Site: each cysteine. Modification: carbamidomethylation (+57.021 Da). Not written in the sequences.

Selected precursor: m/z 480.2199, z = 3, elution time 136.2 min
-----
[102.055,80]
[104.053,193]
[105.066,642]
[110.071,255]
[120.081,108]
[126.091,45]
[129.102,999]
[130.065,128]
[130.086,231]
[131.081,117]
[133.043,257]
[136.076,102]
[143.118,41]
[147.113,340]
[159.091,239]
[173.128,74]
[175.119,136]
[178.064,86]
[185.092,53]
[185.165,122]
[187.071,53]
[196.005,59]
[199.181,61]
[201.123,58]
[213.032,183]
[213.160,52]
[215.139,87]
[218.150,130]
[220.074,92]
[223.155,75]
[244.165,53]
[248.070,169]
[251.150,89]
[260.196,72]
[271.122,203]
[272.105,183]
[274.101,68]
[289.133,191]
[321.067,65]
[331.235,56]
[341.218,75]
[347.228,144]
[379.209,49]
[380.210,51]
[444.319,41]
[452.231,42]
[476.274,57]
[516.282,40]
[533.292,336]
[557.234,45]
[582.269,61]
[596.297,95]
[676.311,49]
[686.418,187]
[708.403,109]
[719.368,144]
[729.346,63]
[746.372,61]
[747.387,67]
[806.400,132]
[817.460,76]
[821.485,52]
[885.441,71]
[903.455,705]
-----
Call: SCCKPSWGESLK
Confidence: confident, 99%
Mods: only the fixed ones; Calculated monoisotopic mass: 1437.6381 Da; Mass error: -0.1 ppm; Explained intensity: 49%; Cleavages seen: 11 of 11; Protein's organism: Homo sapiens; Observed mass: 1437.638 Da; Order not fixed by the main ion series: none
Peak identities: y1-H2O 129.10, y8 903.46, y1 147.11, y5 533.29, immonium C(cam) 133.04, immonium W 159.09, y1-NH3 130.09, b2 248.07, y3 347.23, y6 719.37, y7 806.40, y10^2 596.30, a2 220.07, immonium E 102.06, y2 260.20, y8-H2O 885.44, int. GES 274.10, y4 476.27, y11^2 676.31, int. PSWGE 557.23, y8^2 452.23, y9^2 516.28

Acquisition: The origin of the sample is Homo sapiens. Experimental condition: material: ejaculated spermatozoa. Digestion protease: trypsin. Fragmentation technique: HCD.